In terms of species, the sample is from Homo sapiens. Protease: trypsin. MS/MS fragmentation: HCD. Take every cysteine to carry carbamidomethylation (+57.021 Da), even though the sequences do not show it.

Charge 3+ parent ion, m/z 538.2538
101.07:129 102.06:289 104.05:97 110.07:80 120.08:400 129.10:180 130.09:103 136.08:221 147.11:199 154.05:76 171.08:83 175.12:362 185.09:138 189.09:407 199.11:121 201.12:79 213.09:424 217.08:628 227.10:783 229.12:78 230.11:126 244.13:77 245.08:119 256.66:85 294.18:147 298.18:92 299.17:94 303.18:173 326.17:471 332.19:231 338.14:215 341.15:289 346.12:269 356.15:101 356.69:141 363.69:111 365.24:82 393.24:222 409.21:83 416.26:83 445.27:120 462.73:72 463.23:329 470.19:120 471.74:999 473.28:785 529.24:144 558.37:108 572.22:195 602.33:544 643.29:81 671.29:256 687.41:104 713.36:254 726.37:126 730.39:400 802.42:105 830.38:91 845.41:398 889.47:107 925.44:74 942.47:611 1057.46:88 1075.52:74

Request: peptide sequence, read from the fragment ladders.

Precursor m/z 538.2538, charge 3+, neutral mass 1611.740 Da.

For the y series, read from the C-terminus and start from water plus a proton (19.018):
y1 175.12: +156.10 = R
y2 303.18: +128.06 = Q
y3 416.26: +113.08 = L/I
y4 473.28: +57.02 = G
y5 602.33: +129.05 = E
y6 730.39: +128.06 = Q
y7 845.41: +115.02 = D
y8 942.47: +97.06 = P
Intact peptide (MH+) less the final y ion: 670.28 = a gap of unknown composition

Starting from a proton (1.007), the b series reads from the N-terminus:
b2 217.08: +216.07 = a gap that may be D + T, or E + S (this step gives no order)
b3 346.12: +129.04 = E
b5 572.22: +226.10 = a gap that may be E + P (this step gives no order)
b6 671.29: +99.07 = V

These steps get as far as [gap 216.07]E[gap 226.10]VPDQEGLQR, leaving the gaps open. L = Leu or Ile.

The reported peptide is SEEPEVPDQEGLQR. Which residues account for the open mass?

SE accounts for the 216.07 gap (calc. 216.075).
PE accounts for the 226.10 gap (calc. 226.095).
The whole peptide comes to 1611.738 Da, against 1611.740 measured.

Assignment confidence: 0.99
Peak identities: 101.07 -> imm. Q, 102.06 -> imm. E, 175.12 -> y1, 185.09 -> internal PD-CO, 189.09 -> a2, 199.11 -> internal EP-CO, 201.12 -> internal EV-CO, 213.09 -> internal PD, 217.08 -> b2, 227.10 -> internal EP, 229.12 -> internal EV, 303.18 -> y2, 326.17 -> internal PEV, 338.14 -> internal EEP-H2O, 341.15 -> internal PDQ, 346.12 -> b3, 356.15 -> internal EEP, 356.69 -> y6-H2O 2+, 416.26 -> y3, 462.73 -> y8-H2O 2+, 463.23 -> y8-NH3 2+, 471.74 -> y8 2+, 473.28 -> y4, 572.22 -> b5, 602.33 -> y5, 643.29 -> a6, 671.29 -> b6, 713.36 -> y6-NH3, 730.39 -> y6, 845.41 -> y7, 925.44 -> y8-NH3, 942.47 -> y8